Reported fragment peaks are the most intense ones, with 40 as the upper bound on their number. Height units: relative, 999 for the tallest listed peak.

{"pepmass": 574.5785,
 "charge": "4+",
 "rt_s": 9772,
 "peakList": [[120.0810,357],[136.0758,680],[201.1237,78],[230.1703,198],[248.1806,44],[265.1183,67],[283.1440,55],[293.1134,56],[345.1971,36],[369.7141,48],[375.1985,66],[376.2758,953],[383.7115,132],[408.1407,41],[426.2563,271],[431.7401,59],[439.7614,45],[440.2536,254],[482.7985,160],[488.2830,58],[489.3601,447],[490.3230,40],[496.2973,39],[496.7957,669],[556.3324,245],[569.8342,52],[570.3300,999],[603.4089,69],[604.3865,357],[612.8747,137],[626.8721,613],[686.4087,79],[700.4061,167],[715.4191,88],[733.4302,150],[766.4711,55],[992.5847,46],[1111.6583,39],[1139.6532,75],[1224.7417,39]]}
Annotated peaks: 376.2758 y1 | 489.3601 y2 | 604.3865 y3 | 733.4302 y4 | 345.1971 b1 | 383.7115 b4 2+ | 440.2536 b5 2+ | 992.5847 b6 | 496.7957 b6 2+ | 1139.6532 b7 | 570.3300 b7 2+ | 626.8721 b8 2+ | 700.4061 b9 2+ | 715.4191 y4-H2O | 375.1985 b4-NH3 2+ | 431.7401 b5-NH3 2+ | 488.2830 b6-NH3 2+ | 1111.6583 a7 | 265.1183 YE-CO internal | 293.1134 YE internal | 408.1407 YED internal | 120.0810 imm F | 136.0758 imm Y | 230.1703 tag ion
Potential peptides: {"(+229.16)-DRHQILFLFYEDIK(+229.16)": "99%"}
Mods: a TMT 6/10/11-plex tag on the N-terminus and a TMT 6/10/11-plex tag on K14
Chemical formula: C103[13C]8H169N23[15N]2O27
Calculated monoisotopic mass: 2294.2829 Da
Organism: Homo sapiens
Measured neutral mass: 2294.285 Da
Residues whose order the peaks leave open: R2-Q4

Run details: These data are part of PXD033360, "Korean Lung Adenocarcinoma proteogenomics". The sample analysed here came from Homo sapiens. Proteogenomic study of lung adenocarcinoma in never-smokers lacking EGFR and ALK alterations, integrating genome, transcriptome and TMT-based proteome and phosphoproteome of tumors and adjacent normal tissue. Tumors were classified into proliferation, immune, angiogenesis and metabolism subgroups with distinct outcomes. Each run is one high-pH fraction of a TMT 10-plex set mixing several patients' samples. Experimental condition: material: lung tissue; clinical group: never-smoker lung adenocarcinoma without EGFR or ALK alteration; extract: tryptic peptides, high-pH reversed-phase fraction, global proteome; fraction: 10. The proteins had been digested by trypsin. Mass spectrometer Q Exactive, fragmentation HCD.